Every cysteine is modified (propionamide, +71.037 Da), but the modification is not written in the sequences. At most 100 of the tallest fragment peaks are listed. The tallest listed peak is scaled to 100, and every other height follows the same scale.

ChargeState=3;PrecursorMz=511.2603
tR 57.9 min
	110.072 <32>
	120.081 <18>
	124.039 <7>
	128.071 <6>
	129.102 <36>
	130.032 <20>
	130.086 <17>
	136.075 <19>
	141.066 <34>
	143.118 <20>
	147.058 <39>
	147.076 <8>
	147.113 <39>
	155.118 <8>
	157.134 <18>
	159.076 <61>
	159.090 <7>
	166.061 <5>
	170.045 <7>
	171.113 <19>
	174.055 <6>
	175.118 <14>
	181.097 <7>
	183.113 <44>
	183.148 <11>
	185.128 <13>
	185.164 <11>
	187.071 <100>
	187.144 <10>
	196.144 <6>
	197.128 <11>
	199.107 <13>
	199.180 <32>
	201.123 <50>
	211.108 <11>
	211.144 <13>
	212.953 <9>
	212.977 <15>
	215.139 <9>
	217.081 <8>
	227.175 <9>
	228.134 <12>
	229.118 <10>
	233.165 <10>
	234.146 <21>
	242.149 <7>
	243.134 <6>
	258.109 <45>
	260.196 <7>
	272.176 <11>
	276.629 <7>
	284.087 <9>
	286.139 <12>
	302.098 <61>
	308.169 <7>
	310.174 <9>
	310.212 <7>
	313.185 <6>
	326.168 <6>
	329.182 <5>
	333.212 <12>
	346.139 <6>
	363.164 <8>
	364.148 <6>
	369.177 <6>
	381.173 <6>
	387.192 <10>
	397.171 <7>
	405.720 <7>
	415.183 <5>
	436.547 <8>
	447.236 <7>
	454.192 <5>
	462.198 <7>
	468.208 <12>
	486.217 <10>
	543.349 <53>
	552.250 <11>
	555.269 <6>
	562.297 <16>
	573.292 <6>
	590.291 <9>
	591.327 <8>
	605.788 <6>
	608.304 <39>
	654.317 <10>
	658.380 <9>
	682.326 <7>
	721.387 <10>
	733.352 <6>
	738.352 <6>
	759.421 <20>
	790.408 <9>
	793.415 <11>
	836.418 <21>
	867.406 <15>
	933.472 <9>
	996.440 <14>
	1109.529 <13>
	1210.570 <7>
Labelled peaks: y1 +K = 147.113 | y2 +S = 234.146 | y3 +V = 333.212 | y5 +PL = 543.349 | y5^2+ = 272.176 | y6 +D = 658.380 | y7 +T = 759.421 | y8 +C = 933.472 | b2 +EV = 229.118 | b3 +G = 286.139 | b4 +E = 415.183 | b5 +A = 486.217 | y1-18 = 129.102 | y1-17 = 130.086 | y4-17^2+ = 215.139 | b2-18 = 211.108 | b4-18 = 397.171 | b5-18 = 468.208 | a2 = 201.123 | int GEA = 258.109 | int PLV = 310.212 | int DPL = 326.168
Candidates:
1. EVGEALCTDPLVSK 99%
Mods: only the fixed ones
Elemental formula: C65H110N16O24S
Precursor mass error: -0.6 ppm
Share of listed intensity explained: 27%
Bonds covered: 11 of 13
Measured neutral mass: 1530.759 Da
Residues whose order the peaks leave open: E1-V2, P10-L11
Likely also present: IIPTLEEYQHYK/3 at m/z 511.94, with b2 = 227.175 | y2 = 310.174 | y3 = 447.236 | y5 = 738.352 | y7 = 996.440 | y8 = 1109.529 | y9 = 1210.570

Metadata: Origin (species): Bos taurus. Sample details: strain: German Holstein; material: kidney cortex and medulla; medium: total mixed ration, 15% crude protein. Peptides were produced with trypsin as the protease. The data come from Q Exactive HF.